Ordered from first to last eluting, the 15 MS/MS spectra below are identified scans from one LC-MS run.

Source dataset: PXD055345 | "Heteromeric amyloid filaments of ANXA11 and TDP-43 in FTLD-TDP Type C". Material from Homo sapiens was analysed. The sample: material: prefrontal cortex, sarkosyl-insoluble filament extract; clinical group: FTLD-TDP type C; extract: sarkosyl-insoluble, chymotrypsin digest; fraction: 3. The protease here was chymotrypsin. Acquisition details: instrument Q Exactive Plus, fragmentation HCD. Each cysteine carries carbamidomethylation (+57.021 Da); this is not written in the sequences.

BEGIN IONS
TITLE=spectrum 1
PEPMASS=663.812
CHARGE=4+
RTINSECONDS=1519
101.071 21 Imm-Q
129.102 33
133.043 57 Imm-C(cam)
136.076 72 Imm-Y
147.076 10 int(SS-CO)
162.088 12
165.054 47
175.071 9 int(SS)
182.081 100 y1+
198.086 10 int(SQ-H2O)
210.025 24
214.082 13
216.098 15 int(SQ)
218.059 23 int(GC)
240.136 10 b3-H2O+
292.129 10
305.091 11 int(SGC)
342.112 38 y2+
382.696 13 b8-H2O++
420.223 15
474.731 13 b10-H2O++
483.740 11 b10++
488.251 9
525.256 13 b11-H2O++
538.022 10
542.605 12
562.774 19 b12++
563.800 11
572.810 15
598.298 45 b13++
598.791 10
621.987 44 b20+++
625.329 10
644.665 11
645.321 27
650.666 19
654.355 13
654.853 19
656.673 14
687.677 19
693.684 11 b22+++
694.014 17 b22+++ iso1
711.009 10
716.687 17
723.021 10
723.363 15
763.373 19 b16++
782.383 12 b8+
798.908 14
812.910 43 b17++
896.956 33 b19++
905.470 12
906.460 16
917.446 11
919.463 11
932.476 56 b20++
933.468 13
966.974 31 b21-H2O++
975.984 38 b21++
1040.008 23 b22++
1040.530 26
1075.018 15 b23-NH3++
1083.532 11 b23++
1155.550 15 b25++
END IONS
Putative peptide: AVSRHGSSPSTGASSRVPAASQSSGCY isolated at M+1 - confident, 99%
PTMs: only the fixed ones; Monoisotopic mass: 2650.2154 Da; Protein match: F-box only protein 41 (FBXO41, Q8TF61); Residues: 391-417

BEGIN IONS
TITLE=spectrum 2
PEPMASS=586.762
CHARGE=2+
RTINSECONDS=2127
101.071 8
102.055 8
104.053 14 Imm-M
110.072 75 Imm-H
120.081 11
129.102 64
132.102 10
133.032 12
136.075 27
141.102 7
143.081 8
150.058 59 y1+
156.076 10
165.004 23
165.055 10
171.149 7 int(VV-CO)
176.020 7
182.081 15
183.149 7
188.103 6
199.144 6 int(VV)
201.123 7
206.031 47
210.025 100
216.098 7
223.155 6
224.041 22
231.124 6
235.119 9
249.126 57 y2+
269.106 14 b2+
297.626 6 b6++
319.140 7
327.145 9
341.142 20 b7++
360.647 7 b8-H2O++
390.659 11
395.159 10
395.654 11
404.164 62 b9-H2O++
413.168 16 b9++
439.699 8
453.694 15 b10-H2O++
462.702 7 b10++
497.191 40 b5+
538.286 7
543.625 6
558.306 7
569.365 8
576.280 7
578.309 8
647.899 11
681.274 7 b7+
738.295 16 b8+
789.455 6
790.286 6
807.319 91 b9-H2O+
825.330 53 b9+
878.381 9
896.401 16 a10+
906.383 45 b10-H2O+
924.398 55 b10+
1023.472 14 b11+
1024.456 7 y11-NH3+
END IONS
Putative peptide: MHGGNPSGSVVM - confident, 99%
PTMs: none; Monoisotopic mass: 1171.5114 Da; Protein match: Heterogeneous nuclear ribonucleoprotein L-like (HNRNPLL, Q8WVV9); Residues: 327-338; Termini: one end was not made by the enzyme

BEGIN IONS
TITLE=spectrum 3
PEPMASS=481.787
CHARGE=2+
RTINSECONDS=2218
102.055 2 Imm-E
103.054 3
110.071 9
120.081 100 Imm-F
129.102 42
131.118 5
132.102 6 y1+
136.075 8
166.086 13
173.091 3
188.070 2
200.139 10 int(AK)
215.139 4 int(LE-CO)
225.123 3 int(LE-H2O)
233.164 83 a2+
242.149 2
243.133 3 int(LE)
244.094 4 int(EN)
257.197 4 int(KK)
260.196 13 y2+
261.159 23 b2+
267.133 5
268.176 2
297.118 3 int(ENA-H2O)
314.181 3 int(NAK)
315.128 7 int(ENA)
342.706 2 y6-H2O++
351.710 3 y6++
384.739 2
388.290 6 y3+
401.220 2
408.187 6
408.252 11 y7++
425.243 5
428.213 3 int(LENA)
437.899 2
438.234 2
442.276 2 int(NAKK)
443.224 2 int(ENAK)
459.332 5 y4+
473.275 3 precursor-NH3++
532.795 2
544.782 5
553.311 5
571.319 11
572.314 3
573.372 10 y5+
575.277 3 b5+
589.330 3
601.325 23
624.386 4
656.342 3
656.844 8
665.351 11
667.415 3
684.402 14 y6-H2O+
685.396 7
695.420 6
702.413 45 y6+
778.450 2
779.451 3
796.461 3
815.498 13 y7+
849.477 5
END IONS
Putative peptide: FLENAKKL - confident, 99%
PTMs: none; Monoisotopic mass: 961.5597 Da; Termini: one end was not made by the enzyme

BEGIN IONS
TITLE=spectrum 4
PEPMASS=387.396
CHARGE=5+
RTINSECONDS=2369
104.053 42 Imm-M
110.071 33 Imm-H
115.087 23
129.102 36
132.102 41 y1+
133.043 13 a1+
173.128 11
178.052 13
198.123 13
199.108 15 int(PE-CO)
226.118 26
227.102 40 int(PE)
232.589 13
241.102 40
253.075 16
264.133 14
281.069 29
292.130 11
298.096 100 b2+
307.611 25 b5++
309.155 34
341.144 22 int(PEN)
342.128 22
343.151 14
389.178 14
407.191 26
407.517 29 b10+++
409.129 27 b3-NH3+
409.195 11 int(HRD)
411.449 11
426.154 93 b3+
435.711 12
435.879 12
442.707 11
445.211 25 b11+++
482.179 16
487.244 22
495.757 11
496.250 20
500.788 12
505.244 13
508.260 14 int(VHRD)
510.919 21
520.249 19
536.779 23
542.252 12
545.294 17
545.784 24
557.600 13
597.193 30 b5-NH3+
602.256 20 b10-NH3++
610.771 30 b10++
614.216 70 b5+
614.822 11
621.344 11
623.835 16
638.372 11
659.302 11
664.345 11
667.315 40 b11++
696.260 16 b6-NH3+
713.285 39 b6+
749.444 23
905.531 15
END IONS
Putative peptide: CHQMGVVHRDLKPENL - fairly confident, 90%
PTMs: only the fixed ones; Monoisotopic mass: 1931.9458 Da; Termini: one end was not made by the enzyme

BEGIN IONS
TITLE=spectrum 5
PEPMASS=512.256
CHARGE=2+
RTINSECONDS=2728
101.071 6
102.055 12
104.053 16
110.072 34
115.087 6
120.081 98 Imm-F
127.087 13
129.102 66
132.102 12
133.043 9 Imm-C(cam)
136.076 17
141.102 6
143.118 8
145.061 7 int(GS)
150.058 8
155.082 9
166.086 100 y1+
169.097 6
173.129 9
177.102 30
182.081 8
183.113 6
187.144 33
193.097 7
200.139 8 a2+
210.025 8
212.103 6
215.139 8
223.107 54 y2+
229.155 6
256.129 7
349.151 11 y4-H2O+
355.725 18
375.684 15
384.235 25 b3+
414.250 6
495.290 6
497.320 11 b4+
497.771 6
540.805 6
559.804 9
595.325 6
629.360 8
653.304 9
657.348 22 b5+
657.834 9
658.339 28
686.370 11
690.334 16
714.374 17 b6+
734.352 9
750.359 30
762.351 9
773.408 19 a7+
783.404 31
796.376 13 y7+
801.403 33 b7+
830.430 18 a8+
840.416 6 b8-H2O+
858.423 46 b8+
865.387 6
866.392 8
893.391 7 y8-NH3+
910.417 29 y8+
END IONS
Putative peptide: INRLCGSGF - confident, 99%
PTMs: only the fixed ones; Monoisotopic mass: 1022.4967 Da; Protein match: 3-ketoacyl-CoA thiolase, mitochondrial (ACAA2, P42765); Residues: 88-96; Termini: one end was not made by the enzyme

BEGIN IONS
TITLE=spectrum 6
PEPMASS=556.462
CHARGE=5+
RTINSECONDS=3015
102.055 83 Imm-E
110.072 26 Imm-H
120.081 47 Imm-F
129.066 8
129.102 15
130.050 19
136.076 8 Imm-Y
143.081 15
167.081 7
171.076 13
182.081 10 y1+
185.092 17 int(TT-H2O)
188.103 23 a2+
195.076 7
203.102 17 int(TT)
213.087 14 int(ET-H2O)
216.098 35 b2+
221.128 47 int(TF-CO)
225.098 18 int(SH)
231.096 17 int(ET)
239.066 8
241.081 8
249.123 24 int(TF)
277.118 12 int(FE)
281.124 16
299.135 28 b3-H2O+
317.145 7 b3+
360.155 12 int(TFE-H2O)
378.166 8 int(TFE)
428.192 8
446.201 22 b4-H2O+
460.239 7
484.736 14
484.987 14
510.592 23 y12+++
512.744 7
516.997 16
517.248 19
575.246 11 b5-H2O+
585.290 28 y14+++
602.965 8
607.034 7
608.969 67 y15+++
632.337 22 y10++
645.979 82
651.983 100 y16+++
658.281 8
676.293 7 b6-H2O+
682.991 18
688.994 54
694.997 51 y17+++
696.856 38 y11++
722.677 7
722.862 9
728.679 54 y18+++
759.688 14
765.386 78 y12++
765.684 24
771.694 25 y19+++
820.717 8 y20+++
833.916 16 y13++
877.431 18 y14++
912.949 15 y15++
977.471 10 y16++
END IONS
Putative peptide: NTTFETEEASHHEACVRLRPQTY isolated at M+2 - confident, 99%
PTMs: only the fixed ones; Monoisotopic mass: 2775.2671 Da; Protein match: Septin-8 (SEPTIN8, Q92599); Residues: 66-88

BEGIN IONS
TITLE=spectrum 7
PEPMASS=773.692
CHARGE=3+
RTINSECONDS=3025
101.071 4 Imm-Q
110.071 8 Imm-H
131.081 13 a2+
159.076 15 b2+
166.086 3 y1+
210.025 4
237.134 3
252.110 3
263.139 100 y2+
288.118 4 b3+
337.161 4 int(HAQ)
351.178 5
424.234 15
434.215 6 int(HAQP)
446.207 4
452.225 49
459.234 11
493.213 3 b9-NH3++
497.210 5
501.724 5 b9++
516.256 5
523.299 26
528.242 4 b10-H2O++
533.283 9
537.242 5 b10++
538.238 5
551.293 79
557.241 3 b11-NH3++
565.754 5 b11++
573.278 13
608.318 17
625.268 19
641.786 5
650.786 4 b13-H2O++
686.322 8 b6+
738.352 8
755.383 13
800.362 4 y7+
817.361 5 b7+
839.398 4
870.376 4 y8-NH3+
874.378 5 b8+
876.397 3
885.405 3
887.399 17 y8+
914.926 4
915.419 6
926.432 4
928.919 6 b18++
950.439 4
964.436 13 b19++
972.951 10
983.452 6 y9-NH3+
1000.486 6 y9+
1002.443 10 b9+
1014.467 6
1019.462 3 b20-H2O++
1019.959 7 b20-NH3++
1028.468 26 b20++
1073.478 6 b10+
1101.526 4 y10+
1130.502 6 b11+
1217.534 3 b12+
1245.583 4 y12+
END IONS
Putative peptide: SAEQNRMGQAGSTISNSHAQPF isolated at M+1 - confident, 99%
PTMs: none; Monoisotopic mass: 2317.0506 Da; Protein match: Gap junction alpha-1 protein (GJA1, P17302); Residues: 314-335

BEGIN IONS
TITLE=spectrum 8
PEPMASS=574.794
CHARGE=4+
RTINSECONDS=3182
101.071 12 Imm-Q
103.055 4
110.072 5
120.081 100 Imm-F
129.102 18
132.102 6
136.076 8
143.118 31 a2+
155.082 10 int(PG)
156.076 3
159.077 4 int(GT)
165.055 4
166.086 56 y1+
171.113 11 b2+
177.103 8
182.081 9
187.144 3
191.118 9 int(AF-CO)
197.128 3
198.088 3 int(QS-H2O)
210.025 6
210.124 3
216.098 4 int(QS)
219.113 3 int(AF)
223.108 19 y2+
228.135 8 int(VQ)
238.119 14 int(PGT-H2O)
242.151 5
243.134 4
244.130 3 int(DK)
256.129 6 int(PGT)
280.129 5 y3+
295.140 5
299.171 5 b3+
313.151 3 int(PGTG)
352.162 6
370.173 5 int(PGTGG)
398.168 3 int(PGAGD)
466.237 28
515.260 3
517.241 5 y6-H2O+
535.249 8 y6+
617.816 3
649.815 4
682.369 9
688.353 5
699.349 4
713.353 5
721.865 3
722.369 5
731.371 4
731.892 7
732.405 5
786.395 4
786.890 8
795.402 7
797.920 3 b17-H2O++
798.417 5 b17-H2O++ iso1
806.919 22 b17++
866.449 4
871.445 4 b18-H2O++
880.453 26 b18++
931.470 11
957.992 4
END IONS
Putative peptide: AVQSGDKTKKPGAGDTAFPGTGGF isolated at M+2 - fairly confident, 90%
PTMs: none; Monoisotopic mass: 2293.1339 Da; Protein match: RNA-binding protein 14 (RBM14, Q96PK6); Residues: 158-181

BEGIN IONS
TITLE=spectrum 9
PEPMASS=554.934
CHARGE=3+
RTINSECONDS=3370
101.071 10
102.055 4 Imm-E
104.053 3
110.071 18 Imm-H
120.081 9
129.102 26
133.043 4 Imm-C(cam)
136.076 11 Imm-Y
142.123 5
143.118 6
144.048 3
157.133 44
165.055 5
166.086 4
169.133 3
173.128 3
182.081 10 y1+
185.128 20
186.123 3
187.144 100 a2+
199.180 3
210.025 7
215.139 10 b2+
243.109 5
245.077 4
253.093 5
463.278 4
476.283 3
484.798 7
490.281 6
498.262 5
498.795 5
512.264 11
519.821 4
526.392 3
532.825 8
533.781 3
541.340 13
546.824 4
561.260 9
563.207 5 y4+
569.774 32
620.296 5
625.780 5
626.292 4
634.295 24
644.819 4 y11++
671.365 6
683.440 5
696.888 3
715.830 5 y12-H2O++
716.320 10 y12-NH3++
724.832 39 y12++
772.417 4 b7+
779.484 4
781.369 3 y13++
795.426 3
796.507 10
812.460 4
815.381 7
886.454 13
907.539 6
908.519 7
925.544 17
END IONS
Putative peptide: TICARIGITNHDEY - fairly confident, 90%
PTMs: only the fixed ones; Monoisotopic mass: 1661.7832 Da; Protein match: Talin-1 (TLN1, Q9Y490); Residues: 114-127; Termini: one end was not made by the enzyme

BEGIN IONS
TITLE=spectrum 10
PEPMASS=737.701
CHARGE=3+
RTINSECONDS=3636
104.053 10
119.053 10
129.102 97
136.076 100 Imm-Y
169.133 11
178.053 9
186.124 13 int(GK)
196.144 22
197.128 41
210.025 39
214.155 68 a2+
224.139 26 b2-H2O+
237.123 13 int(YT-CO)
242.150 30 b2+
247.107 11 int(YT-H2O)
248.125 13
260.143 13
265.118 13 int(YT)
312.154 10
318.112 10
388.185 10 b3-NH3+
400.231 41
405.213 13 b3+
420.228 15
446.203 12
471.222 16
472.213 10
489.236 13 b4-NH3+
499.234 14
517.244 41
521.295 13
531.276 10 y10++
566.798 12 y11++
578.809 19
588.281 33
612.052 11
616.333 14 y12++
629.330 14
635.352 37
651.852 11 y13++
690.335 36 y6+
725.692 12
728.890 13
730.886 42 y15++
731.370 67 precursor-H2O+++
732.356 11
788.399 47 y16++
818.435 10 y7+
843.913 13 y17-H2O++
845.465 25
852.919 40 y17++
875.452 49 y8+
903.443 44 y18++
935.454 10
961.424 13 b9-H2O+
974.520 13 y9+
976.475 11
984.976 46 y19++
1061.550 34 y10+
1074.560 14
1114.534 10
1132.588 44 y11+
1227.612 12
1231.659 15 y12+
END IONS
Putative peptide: QLYTEDGTAVASVGKGQRCGL isolated at M+1 - confident, 99%
PTMs: only the fixed ones; Monoisotopic mass: 2209.0797 Da; Protein match: Alanine--tRNA ligase, mitochondrial (AARS2, Q5JTZ9); Residues: 537-557

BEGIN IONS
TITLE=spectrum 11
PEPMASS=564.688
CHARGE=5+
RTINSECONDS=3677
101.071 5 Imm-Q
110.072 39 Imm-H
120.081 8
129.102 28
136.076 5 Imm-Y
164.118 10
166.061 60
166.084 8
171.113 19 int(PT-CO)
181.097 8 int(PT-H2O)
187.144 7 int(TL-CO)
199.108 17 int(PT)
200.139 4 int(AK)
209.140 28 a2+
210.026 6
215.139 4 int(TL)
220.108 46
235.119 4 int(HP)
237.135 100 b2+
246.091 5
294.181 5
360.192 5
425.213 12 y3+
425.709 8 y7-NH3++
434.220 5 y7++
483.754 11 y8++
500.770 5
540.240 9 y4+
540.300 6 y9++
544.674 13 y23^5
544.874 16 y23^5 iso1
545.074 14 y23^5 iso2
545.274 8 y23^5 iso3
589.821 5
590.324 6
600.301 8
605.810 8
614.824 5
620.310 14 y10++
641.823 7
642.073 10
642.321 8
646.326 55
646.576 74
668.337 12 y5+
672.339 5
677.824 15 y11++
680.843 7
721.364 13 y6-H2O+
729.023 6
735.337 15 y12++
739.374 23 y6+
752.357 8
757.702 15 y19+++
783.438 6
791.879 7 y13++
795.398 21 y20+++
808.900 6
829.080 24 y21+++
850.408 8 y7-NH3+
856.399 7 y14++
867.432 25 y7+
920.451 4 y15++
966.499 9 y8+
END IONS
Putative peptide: VHPTLSSKEKEIDDCLVQAKDRSY isolated at M+1 - confident, 99%
PTMs: only the fixed ones; Monoisotopic mass: 2817.3967 Da; Protein match: Receptor expression-enhancing protein 1 (REEP1, Q9H902); Residues: 92-115

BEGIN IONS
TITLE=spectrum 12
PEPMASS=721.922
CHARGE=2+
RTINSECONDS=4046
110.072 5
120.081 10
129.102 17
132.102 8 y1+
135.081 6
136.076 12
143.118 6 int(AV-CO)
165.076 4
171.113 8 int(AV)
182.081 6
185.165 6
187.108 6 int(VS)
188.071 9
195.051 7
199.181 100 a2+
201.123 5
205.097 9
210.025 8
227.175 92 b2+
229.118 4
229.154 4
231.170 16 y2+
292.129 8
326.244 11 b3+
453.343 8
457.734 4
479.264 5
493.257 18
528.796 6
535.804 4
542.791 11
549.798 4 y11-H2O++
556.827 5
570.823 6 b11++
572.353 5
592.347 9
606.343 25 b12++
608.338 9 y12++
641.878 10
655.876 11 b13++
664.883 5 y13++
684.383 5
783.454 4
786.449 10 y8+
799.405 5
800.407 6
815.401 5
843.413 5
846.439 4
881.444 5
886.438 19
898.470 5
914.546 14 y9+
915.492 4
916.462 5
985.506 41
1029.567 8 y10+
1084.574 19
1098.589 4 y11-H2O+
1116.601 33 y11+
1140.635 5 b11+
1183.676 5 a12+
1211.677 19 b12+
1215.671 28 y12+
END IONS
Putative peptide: LIVSDKARDAAAVL isolated at M+1 - confident, 99%
PTMs: none; Monoisotopic mass: 1440.8300 Da; Protein match: Tubulin-specific chaperone D (TBCD, Q9BTW9); Residues: 197-210

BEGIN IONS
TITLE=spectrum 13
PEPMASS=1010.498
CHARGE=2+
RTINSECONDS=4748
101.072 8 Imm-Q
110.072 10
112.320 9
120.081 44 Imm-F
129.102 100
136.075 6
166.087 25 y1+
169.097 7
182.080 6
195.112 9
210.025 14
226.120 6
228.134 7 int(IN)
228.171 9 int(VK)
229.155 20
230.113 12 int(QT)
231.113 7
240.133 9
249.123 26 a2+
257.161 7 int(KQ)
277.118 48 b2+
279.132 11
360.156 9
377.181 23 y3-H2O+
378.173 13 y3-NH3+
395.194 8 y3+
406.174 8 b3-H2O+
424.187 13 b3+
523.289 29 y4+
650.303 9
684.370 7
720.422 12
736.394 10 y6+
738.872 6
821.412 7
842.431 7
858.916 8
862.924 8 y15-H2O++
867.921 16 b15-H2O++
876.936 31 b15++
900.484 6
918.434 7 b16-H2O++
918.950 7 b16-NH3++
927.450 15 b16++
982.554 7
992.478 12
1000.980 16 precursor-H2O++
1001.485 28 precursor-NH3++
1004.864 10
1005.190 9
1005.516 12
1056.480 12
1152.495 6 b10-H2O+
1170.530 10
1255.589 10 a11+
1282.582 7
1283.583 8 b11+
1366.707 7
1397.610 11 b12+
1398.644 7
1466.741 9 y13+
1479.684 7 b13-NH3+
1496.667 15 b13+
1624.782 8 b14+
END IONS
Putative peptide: EFFETSAKDN[Deamidated]INVKQTF isolated at M+1 - fairly confident, 90%
PTMs: deamidation on N10; Monoisotopic mass: 2017.9633 Da; Protein match: Ras-related protein Rab-3C (RAB3C, Q96E17); Residues: 168-184

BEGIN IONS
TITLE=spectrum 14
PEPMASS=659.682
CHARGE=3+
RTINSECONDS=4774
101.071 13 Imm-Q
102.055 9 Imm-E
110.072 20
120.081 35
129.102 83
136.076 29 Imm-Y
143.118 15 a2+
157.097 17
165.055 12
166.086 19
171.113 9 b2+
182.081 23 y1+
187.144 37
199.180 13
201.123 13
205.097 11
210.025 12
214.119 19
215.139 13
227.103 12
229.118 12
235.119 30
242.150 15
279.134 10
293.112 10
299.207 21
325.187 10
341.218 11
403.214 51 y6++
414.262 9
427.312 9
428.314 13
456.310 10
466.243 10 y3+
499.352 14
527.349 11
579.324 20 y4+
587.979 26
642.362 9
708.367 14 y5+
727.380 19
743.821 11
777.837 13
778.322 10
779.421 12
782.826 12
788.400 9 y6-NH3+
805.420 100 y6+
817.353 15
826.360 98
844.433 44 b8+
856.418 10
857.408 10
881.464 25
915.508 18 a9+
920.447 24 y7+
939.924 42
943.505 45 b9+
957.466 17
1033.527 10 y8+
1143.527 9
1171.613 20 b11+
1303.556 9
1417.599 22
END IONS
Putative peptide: LGRVMETGVIDPEIQRY isolated at M+1 - confident, 98%
PTMs: none; Monoisotopic mass: 1975.0197 Da; Protein match: Contactin-associated protein 1 (CNTNAP1, P78357); Residues: 1185-1201

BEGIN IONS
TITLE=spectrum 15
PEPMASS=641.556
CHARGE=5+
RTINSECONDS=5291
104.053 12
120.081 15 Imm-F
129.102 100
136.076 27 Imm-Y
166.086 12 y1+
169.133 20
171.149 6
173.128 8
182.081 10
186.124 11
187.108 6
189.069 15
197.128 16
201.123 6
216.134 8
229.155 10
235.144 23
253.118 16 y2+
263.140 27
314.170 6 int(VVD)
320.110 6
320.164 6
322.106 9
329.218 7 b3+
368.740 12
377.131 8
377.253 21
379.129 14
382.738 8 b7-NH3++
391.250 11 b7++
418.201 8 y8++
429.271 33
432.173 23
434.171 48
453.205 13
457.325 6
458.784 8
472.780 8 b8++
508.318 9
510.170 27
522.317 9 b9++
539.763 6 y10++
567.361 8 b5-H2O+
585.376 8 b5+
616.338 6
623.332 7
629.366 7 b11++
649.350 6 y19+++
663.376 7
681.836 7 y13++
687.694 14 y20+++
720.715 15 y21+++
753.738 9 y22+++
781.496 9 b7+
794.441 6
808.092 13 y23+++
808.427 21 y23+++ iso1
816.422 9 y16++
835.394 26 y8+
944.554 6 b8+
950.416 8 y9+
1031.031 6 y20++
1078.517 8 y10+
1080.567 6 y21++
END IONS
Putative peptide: KTVKQPVYVVDVSKGIVNAVKDPDANGKSF isolated at M+1 - confident, 99%
PTMs: none; Monoisotopic mass: 3201.7398 Da; Protein match: NADH dehydrogenase [ubiquinone] 1 alpha subcomplex subunit 9, mitochondrial (NDUFA9, Q16795); Residues: 234-263